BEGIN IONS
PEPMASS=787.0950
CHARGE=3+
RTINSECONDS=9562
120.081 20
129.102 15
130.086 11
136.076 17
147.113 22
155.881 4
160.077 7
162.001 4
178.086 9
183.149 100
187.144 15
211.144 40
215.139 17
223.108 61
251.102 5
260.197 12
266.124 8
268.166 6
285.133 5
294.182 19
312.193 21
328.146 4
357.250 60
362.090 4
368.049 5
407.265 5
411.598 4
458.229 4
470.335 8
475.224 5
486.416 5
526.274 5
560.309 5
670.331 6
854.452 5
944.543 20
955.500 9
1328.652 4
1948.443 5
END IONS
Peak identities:
147.113	y(1) +K
260.197	y(2) +L
357.250	y(3) +P
470.335	y(4) +L
944.543	y(8)
251.102	b(2) +SY
129.102	y(1)-18
130.086	y(1)-17
223.108	a(2)
183.149	internal PI-28
187.144	internal IT-28
211.144	internal PI
215.139	internal IT
266.124	internal HQ
285.133	internal FH
294.182	internal PIT-18
312.193	internal PIT
526.274	internal LFHQ
120.081	imm F
136.076	imm Y
First choice: SYPITIASGLFHQPETFLPLK
Certainty: strong, 90%
Mods: none
Elemental formula: C113H171N25O30
Calculated monoisotopic mass: 2358.2624 Da
Precursor error: +0.3 ppm
Cleavages seen: 6 of 20
Observed mass: 2358.263 Da
Order not shown by the fragments: S1-Y2, P3-Q13, P14-F17

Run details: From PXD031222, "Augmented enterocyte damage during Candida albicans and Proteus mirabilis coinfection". Species listed for the study: Candida albicans and Proteus mirabilis HI4320. Recorded for this sample: strain: HI4320; medium: KBM cell culture medium; treatment: none (unconditioned medium); time: 5 h. For digestion, trypsin was used. Spectrometer: Q Exactive HF.